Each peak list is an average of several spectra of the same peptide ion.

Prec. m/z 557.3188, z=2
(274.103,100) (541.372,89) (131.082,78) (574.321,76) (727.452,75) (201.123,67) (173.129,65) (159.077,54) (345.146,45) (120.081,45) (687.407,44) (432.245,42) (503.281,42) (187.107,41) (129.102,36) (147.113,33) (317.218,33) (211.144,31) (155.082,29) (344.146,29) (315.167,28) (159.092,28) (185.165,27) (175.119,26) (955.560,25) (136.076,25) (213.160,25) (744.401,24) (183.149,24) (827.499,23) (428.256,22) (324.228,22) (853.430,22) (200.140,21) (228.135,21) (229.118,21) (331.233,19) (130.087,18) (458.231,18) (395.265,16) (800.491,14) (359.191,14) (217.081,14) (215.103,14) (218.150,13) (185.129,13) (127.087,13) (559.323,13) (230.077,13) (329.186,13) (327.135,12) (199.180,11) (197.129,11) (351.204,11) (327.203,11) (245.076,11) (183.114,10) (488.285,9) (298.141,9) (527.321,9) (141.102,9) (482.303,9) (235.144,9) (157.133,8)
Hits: {"SADIWPLLAK": "very high"}
Modified residues: none
Chemical formula: C53H84N12O14
Theoretical neutral mass: 1112.6230 Da
Bond coverage: 7 of 9
Interpreted peaks: 129.102 [y1-H2O]; 130.087 [y1-NH3]; 131.082 [a2]; 147.113 [y1]; 159.077 [b2]; 159.092 [W immonium]; 200.140 [y2-H2O]; 201.123 [y2-NH3]; 218.150 [y2]; 274.103 [b3]; 324.228 [int. PLL]; 331.233 [y3]; 395.265 [int. PLLA]; 541.372 [y5]; 727.452 [y6]; 955.560 [y8]

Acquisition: Taxon: Escherichia coli. The method of fragmentation was HCD.